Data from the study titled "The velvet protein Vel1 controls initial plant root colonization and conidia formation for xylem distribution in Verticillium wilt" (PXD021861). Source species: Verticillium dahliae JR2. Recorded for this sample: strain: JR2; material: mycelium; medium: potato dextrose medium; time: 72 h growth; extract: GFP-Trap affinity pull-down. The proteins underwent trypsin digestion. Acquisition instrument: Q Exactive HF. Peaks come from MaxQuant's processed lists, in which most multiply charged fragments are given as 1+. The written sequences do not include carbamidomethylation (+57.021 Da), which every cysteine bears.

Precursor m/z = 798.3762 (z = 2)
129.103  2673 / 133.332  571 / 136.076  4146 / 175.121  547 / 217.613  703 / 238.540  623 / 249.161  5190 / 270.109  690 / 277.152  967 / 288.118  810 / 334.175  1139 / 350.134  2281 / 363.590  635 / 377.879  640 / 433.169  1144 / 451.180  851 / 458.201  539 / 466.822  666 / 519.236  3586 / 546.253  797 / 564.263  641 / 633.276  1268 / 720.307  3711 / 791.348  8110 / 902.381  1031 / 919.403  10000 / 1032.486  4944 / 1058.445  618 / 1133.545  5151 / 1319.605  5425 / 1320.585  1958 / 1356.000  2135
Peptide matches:
1. IYGETIQASNPSCR	0.99
Elemental formula: C66H106N20O24S
Theoretical neutral mass: 1594.7410 Da
Mass error: -1.9 ppm
Bond coverage: 10 of 13
Protein's organism: Verticillium dahliae
Labelled peaks:
| m/z | ion |
|---|---|
| 919.40 | y(8) |
| 791.35 | y(7) |
| 1319.61 | y(12) |
| 249.16 | a(2) |
| 1133.55 | y(10) |
| 1032.49 | y(9) |
| 136.08 | Y immonium |
| 720.31 | y(6) |
| 519.24 | y(4) |
| 350.13 | int(YGE) |
| 633.28 | y(5) |
| 334.18 | b(3) |
| 902.38 | y(8)-NH3 |
| 277.15 | b(2) |
| 451.18 | int(YGET) |
| 288.12 | int(GET) |
| 546.25 | b(5)-H2O |
| 270.11 | int(GET-H2O) |
| 564.26 | b(5) |
| 175.12 | y(1) |